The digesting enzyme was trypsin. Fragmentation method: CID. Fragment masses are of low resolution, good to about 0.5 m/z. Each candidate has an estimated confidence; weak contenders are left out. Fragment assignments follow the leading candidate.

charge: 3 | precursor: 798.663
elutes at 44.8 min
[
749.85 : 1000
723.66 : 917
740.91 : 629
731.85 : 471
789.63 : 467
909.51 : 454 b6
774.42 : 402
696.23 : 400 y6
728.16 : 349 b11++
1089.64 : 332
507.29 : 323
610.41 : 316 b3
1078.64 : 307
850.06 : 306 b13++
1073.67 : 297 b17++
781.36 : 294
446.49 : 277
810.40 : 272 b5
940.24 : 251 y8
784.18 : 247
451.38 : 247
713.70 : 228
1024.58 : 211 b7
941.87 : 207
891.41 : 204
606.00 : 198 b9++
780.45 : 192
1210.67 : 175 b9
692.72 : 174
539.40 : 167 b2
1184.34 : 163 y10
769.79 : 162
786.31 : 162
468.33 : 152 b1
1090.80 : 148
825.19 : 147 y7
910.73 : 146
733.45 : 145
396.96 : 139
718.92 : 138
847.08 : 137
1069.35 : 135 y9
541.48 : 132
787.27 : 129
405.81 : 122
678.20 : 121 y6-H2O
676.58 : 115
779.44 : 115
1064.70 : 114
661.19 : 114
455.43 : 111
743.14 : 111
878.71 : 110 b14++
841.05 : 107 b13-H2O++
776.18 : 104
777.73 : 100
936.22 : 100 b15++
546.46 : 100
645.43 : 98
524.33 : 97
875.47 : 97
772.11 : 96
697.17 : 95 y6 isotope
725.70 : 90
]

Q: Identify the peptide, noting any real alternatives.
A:
1) (tmtpro)-YAALSVDGEDEDEGDDC(cam)TE (very high)

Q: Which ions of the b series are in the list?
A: b1, b2, b3, b5, b6, b7, b9, b11, b13, b14, b15 and b17.

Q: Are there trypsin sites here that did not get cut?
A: Count: 0.

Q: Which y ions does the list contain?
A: y6, y7, y8, y9 and y10.